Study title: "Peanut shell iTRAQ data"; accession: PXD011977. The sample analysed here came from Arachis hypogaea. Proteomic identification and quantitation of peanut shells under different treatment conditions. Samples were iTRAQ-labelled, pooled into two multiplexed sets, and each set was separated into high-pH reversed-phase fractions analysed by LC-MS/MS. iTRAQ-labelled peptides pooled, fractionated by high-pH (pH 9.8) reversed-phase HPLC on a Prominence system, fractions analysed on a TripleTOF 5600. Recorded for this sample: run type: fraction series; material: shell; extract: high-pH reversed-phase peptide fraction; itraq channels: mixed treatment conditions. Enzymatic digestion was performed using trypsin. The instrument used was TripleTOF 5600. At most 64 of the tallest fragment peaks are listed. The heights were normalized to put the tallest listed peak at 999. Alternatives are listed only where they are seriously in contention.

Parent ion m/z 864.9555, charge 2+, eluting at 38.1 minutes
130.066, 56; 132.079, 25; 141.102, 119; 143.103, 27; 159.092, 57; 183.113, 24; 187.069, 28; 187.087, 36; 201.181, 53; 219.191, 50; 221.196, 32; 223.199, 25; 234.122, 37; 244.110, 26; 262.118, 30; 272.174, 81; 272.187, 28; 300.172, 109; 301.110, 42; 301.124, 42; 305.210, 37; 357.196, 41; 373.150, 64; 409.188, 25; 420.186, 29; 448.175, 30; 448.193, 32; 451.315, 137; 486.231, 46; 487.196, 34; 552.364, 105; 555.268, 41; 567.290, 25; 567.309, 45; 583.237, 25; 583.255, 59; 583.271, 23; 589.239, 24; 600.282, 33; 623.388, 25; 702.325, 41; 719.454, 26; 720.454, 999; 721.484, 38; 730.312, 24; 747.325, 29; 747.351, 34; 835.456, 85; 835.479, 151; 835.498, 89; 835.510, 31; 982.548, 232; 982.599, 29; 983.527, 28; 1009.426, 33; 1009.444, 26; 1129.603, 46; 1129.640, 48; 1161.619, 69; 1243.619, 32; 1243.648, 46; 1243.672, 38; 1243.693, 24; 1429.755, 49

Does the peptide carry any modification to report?
Yes, this peptide has an iTRAQ 8-plex tag on K12.

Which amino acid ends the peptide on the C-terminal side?
The residue is lysine (K).

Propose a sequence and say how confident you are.
LWGENFFDPATK[iTRAQ8plex] (99%)

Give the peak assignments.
{"159.09": "Imm-W", "187.07": "internal-GE", "234.12": "internal-NF-28", "244.11": "internal-WG", "262.12": "internal-NF", "272.17": "a2", "300.17": "b2", "305.21": "cleaved tag", "357.20": "b3", "373.15": "internal-WGE", "409.19": "internal-NFF", "451.32": "y1", "486.23": "b4", "487.20": "internal-WGEN", "552.36": "y2", "583.26": "b5-17", "600.28": "b5", "720.45": "y4", "730.31": "b6-17", "747.35": "b6", "835.48": "y5", "982.55": "y6", "1009.44": "b8", "1129.60": "y7", "1243.67": "y8", "1429.76": "y10"}